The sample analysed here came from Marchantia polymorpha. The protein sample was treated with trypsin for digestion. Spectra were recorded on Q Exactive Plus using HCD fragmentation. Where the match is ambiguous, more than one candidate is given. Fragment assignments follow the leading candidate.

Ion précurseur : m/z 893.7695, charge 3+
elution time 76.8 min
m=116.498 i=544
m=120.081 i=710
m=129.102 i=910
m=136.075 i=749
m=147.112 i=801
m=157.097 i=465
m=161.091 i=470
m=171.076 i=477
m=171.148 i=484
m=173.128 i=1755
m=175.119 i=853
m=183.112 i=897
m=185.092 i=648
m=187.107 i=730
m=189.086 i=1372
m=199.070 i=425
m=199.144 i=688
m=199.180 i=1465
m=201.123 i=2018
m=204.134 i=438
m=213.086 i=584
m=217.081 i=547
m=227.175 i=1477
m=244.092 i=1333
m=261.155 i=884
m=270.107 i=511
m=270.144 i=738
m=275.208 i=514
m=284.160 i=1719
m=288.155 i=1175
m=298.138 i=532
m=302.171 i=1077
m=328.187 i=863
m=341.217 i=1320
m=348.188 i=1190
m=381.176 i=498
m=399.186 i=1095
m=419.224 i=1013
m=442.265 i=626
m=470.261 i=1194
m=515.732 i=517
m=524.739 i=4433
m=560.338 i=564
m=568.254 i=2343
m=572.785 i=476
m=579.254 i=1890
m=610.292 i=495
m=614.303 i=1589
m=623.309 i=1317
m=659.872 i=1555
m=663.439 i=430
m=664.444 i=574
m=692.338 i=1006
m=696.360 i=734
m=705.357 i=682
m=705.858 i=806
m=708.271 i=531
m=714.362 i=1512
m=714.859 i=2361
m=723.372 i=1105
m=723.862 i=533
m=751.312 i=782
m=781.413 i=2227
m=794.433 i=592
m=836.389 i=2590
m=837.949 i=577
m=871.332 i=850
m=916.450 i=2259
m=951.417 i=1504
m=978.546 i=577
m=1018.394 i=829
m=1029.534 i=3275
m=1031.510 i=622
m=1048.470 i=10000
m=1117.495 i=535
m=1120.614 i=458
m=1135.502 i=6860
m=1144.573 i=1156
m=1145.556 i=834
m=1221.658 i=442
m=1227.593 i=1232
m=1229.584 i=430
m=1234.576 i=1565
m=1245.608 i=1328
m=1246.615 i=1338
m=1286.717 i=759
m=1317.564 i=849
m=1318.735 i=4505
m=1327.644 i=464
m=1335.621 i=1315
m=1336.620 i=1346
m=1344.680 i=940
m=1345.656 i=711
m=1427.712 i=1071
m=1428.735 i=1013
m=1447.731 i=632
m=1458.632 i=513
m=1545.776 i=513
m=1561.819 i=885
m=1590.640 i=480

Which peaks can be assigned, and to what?
y1+ (147.11); y2+ (204.13); y3+ (261.16); y4+ (348.19); y5+ (419.22); y6+ (579.25); y7+ (692.34); y9+ (836.39); y10+ (951.42); y11+ (1048.47); y11++ (524.74); y12+ (1135.50); y12++ (568.25); y13+ (1234.58); y14+ (1335.62); b2+ (189.09); b3+ (302.17); b7+ (696.36); b9+ (916.45); b10+ (1029.53); b11++ (572.79); b12+ (1245.61); b12++ (623.31); b13+ (1344.68); b14++ (723.37); y1-H2O+ (129.10); y2-NH3+ (187.11); y11-H2O++ (515.73); y12-H2O+ (1117.50); b2-H2O+ (171.08); b3-H2O+ (284.16); b12-H2O+ (1227.59); b12-H2O++ (614.30); b13-NH3+ (1327.64); b14-H2O+ (1427.71); b14-H2O++ (714.36); b14-NH3++ (714.86); b25-H2O++ (1229.58); a2+ (161.09); int. VG (157.10); int. SL-CO (173.13); int. SL-H2O (183.11); int. SP (185.09); int. N[Deamidated]T-H2O (199.07); int. SL (201.12); int. PD (213.09); int. N[Deamidated]T (217.08); int. PDG (270.11); int. TVS-H2O (270.14); int. TVS (288.16); int. VSPD (399.19); imm(Y) (136.08); b12+ 13C (1246.62); y14+ 13C (1336.62)

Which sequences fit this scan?
TSLVGHTGYIN[Deamidated]TVTVSPDGSLC[Carbamidomethyl]ASGGK
Probability: 0.99

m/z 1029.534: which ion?
m/z 1029.534 is labelled b10+, which refers to the first 10 residues (TSLVGHTGYI), charge 1+.

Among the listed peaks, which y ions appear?
y1, y2, y3, y4, y5, y6, y7, y9, y10, y11, y12, y13 and y14.

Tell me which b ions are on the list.
b2, b3, b7, b9, b10, b11, b12, b13 and b14.